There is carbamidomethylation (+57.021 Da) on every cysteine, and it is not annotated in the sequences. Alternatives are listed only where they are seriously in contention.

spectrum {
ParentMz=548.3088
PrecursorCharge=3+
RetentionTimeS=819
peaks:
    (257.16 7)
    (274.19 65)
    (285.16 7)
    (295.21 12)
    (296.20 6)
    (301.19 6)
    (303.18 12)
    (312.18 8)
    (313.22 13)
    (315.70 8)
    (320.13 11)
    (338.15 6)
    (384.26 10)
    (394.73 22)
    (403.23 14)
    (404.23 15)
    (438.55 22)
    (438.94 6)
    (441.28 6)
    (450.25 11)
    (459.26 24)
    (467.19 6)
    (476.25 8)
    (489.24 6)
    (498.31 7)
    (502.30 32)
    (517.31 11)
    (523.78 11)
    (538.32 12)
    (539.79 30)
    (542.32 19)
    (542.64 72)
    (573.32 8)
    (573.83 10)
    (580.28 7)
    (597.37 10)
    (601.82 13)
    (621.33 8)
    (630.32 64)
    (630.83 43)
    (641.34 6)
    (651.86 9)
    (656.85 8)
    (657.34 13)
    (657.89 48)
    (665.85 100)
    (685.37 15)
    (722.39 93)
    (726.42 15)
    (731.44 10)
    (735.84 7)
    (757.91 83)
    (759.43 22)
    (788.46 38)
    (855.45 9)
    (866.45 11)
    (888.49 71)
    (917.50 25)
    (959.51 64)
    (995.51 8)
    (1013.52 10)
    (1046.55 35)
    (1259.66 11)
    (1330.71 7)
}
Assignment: KALAGGVEEGTKVEVR
P(correct): 0.99
Mods: none; Chemical formula: C70H123N21O24; Calculated monoisotopic mass: 1641.9050 Da; Bonds covered: 14 of 15; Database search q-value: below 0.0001; Order not shown by the fragments: V15-R16
Explained peaks:
* 257.16 = y2-NH3
* 274.19 = y2
* 285.16 = AGGV internal
* 295.21 = b3-H2O
* 296.20 = b3-NH3
* 313.22 = b3
* 315.70 = y5^2+
* 384.26 = b4
* 394.73 = y7^2+
* 403.23 = y3
* 441.28 = b5
* 450.25 = y8-H2O^2+
* 459.26 = y8^2+
* 498.31 = b6
* 502.30 = y4
* 523.78 = y9^2+
* 542.64 = precursor-NH3^3+
* 573.32 = y10^2+
* 597.37 = b7
* 601.82 = y11^2+
* 621.33 = y12-H2O^2+
* 656.85 = y13-H2O^2+
* 657.34 = y13-NH3^2+
* 665.85 = y13^2+
* 685.37 = b14^2+
* 722.39 = y14^2+
* 726.42 = b8
* 731.44 = y6
* 757.91 = y15^2+
* 788.46 = y7
* 855.45 = b9
* 917.50 = y8
* 995.51 = b11-H2O
* 1013.52 = b11
* 1046.55 = y9
* 1259.66 = y12
* 1330.71 = y13
Another precursor seems to contribute: HAEELITAGR (2+, m/z 548.79): y3 303.18, b3 338.15, y4 404.23, b4 467.19, y5 517.31, y7 759.43, y9 959.51

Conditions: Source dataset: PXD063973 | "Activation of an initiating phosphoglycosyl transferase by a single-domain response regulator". The origin of the sample is Myxococcus xanthus DK 1622. Sample conditions: strain: DK1622 background; material: cells. Enzymatic digestion was performed using trypsin. Fragment spectra were generated by HCD and measured on Orbitrap Exploris 480.